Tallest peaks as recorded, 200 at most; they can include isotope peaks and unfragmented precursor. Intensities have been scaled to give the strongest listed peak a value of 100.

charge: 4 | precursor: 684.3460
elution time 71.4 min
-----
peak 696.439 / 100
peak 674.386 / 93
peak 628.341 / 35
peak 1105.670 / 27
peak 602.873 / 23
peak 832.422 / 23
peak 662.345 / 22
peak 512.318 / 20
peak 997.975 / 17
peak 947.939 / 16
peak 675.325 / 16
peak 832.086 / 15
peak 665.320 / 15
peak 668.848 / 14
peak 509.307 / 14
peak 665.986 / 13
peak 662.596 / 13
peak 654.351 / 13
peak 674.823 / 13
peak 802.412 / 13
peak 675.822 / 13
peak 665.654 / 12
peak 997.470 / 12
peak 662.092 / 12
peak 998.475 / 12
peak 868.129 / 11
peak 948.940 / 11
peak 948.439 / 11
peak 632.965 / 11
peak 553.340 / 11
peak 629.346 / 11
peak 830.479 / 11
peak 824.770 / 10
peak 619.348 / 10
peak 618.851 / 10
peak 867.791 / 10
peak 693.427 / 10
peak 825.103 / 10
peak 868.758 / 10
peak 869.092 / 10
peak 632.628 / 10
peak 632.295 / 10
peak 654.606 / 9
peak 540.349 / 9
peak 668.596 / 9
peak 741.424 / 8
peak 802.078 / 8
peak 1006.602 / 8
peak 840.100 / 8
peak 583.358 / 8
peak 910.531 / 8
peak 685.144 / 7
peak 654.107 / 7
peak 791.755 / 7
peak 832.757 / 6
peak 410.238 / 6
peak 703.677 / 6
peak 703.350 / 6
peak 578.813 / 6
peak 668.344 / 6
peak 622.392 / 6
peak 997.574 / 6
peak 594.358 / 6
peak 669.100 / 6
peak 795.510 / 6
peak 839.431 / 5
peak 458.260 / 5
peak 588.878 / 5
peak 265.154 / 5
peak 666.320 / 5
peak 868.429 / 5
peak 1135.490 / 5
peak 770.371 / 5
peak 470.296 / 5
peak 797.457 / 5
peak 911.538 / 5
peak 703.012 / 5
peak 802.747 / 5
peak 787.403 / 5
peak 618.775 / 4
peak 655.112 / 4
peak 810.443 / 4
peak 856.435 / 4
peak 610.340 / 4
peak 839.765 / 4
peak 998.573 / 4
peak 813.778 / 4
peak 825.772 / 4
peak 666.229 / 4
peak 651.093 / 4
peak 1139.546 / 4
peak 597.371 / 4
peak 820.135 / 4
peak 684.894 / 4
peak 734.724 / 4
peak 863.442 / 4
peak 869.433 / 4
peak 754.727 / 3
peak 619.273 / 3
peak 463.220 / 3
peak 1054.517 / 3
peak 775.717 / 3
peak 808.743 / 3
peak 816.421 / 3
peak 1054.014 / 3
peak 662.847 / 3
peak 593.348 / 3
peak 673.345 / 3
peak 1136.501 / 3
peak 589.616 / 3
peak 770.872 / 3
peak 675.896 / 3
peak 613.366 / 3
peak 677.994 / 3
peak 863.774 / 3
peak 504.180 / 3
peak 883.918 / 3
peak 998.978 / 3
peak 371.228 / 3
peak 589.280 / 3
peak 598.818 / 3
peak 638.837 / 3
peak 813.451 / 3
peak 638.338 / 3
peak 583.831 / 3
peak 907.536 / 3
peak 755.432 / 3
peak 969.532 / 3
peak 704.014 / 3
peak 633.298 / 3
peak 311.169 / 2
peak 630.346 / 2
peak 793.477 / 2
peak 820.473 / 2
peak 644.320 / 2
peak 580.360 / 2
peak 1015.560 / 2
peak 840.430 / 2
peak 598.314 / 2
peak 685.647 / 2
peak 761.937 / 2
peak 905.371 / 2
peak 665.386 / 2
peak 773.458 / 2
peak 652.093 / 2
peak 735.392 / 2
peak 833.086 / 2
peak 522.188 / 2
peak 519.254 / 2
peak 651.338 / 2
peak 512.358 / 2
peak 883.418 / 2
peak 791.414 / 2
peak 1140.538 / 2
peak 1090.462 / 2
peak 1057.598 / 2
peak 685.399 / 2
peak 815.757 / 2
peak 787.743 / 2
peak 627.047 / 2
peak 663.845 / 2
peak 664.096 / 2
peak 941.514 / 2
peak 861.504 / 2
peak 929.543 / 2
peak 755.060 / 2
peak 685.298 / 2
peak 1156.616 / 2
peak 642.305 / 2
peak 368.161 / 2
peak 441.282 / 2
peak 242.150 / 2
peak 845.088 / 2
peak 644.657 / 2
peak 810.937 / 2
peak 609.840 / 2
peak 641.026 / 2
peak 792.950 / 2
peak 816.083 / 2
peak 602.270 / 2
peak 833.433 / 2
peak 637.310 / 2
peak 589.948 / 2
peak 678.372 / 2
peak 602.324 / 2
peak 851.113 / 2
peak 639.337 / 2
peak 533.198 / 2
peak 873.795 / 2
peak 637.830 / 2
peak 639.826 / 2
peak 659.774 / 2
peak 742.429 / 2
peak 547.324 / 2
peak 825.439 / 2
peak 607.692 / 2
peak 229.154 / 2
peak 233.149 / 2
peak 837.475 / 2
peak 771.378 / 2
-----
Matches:
- M(+15.99)AAQDQPHERLVFPEEVLPRGN(+0.98)AL (55%)
- M(+15.99)AAQDQPHERLVFPEEVLPR(+0.98)GNAL (15%)
The doubt is over which residue is modified.
Precursor neutral mass: 2733.355 Da
Fragment matches (first sequence):
ion	m/z
b5	533.20
b15 3+	589.28
b15 3+ isotope	589.62
b15 3+ 2nd isotope	589.95
y11 2+	598.31
y11 2+ isotope	598.82
y6	628.34
y6 isotope	629.35
y6 2nd isotope	630.35
b16 3+	632.30
b16 3+ isotope	632.63
b16 3+ 2nd isotope	632.97
b16 3+ 3rd isotope	633.30
b17 3+	665.32
b17 3+ isotope	665.65
b17 3+ 2nd isotope	665.99
b17 3+ 3rd isotope	666.32
prec-CH4SO 4+	668.34
prec-CH4SO 4+ isotope	668.60
prec-CH4SO 4+ 2nd isotope	668.85
prec-CH4SO 4+ 3rd isotope	669.10
b18 3+	703.01
b18 3+ isotope	703.35
y19 3+	734.72
y7	741.42
y7 isotope	742.43
b13 2+	770.37
b13 2+ isotope	770.87
b13 2+ 2nd isotope	771.38
b20 3+	787.40
b20 3+ isotope	787.74
y21 3+	815.76
y22 3+	839.43
y22 3+ isotope	839.77
y22 3+ 2nd isotope	840.10
y22 3+ 3rd isotope	840.43
b23 3+	868.43
b23 3+ isotope	868.76
b23 3+ 2nd isotope	869.09
b23 3+ 3rd isotope	869.43
b15 2+	883.42
b15 2+ isotope	883.92
b16 2+	947.94
b16 2+ isotope	948.44
b16 2+ 2nd isotope	948.94
y9	969.53
b17 2+	997.47
b17 2+ isotope	997.98
b17 2+ 2nd isotope	998.48
b17 2+ 3rd isotope	998.98
b18 2+	1054.01
b18 2+ isotope	1054.52

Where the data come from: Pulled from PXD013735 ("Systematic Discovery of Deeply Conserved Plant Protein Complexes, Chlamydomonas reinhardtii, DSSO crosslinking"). The analysed material came from Chlamydomonas reinhardtii. The sample: run type: fraction series; strain: UTEX 90; material: whole-cell native extract; treatment: DSSO crosslinking (0.5 mM, 1 hour); extract: size exclusion chromatography fraction of native extract; fraction: SEC fraction 6. Digestion enzyme: chymotrypsin. Instrument: Orbitrap Fusion Lumos (fragmentation by CID).